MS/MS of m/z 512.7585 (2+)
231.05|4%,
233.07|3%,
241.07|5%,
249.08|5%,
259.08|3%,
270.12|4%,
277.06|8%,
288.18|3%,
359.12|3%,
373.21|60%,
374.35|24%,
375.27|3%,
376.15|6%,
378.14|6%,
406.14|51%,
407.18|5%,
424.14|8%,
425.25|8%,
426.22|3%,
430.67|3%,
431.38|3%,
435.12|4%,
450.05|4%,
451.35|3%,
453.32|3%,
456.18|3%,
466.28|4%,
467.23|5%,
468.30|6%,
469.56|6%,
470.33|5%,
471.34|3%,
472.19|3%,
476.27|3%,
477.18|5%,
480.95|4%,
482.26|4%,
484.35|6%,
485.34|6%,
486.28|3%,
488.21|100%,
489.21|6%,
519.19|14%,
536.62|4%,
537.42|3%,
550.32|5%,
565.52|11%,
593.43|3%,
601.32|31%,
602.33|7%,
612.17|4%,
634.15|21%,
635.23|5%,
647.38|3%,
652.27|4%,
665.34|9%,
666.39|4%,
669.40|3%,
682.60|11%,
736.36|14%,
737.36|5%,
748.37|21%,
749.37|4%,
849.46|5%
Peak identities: 249.08 (a2), 277.06 (b2), 373.21 (y3), 406.14 (b3-H2O), 407.18 (b3-H2O isotope), 424.14 (b3), 488.21 (y4), 489.21 (y4 isotope), 519.19 (b4-H2O), 601.32 (y5), 602.33 (y5 isotope), 634.15 (b5-H2O), 635.23 (b5-H2O isotope), 652.27 (b5), 748.37 (y6)
Sequence: EFFIDPTR
Probability: 0.99
Formula: C48H69N11O14
Theoretical neutral mass: 1023.5025 Da
Mass error: -0.1 ppm
Explained intensity: 58%
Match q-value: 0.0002
Order not shown by the fragments: E1-F2, P6-R8

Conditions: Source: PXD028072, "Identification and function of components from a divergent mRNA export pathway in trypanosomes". The biological source of the sample is Trypanosoma cruzi Dm28c. The sample: strain: Dm28c; genotype: wild type. The sample was digested using trypsin. Data acquired on LTQ Orbitrap XL ETD. Fragment masses are of low resolution, good to about 0.5 m/z.